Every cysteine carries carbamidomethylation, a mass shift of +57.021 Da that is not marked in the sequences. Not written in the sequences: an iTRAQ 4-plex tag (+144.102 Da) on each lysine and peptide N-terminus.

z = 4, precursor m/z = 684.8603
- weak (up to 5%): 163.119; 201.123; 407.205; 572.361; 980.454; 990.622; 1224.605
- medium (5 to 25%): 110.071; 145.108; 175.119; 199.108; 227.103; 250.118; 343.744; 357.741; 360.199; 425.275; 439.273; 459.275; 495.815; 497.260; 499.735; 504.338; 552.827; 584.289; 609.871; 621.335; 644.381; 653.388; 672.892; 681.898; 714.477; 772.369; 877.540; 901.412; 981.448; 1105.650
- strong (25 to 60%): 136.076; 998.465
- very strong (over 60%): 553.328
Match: SKPLYLDISGVNYPESTSHGQR (99%)
Modified residues: only the fixed ones
Calculated monoisotopic mass: 2735.4122 Da
Precursor mass error: -0.0 ppm
Intensity explained: 86%
Bond coverage: 15 of 21
Measured neutral mass: 2735.412 Da
Residues the ladder does not order: S1-K2, P3-L4, V11-Y13, S16-T17, G20-Q21
Ions assigned: Imm-H = 110.071; Imm-Y = 136.076; intact tag = 145.108; y(1) = 175.119; int. PE-CO = 199.108; int. IS = 201.123; int. PE = 227.103; b(4) 2+ = 357.741; y(3) = 360.199; b(5) 2+ = 439.273; b(6) 2+ = 495.815; y(4) = 497.260; y(9) 2+ = 499.735; b(2) = 504.338; b(7) 2+ = 553.328; y(5) = 584.289; b(8) 2+ = 609.871; b(9)-H2O 2+ = 644.381; b(9) 2+ = 653.388; b(10)-H2O 2+ = 672.892; b(10) 2+ = 681.898; b(4) = 714.477; y(7) = 772.369; b(5) = 877.540; y(8) = 901.412; y(9)-H2O = 980.454; b(6) = 990.622; y(9) = 998.465; b(7) = 1105.650

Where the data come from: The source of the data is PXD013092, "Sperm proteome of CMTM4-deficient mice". The material is from Mus musculus. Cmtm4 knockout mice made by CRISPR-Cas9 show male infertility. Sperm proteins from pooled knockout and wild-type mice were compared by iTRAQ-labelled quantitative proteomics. The sample: material: sperm; itraq mix: Cmtm4 knockout and wild type. Protease for the digest: trypsin. Recorded on Q Exactive.